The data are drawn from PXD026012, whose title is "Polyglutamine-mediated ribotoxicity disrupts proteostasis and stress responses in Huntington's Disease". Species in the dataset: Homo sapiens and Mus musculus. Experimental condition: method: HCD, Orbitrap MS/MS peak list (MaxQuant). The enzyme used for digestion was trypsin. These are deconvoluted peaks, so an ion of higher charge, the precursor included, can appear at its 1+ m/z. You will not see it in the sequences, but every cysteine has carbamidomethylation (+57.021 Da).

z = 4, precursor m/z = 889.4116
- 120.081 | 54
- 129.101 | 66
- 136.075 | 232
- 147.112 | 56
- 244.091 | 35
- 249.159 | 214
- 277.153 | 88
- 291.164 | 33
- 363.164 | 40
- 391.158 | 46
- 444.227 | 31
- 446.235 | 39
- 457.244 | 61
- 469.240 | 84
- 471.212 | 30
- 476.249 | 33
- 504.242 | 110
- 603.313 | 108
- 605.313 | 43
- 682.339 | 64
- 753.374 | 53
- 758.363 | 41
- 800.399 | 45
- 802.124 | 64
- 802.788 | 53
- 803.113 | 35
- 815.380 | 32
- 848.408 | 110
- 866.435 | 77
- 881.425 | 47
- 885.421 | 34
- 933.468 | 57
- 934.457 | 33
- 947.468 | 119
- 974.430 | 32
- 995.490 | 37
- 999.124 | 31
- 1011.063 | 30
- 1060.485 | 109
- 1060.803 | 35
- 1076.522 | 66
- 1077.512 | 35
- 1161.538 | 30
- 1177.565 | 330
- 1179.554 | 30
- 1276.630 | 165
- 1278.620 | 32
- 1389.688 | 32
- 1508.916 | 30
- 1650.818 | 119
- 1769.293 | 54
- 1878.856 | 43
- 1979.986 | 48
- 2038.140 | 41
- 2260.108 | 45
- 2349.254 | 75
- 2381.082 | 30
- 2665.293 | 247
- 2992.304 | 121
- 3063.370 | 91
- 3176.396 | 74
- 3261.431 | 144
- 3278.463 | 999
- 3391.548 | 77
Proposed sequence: unknown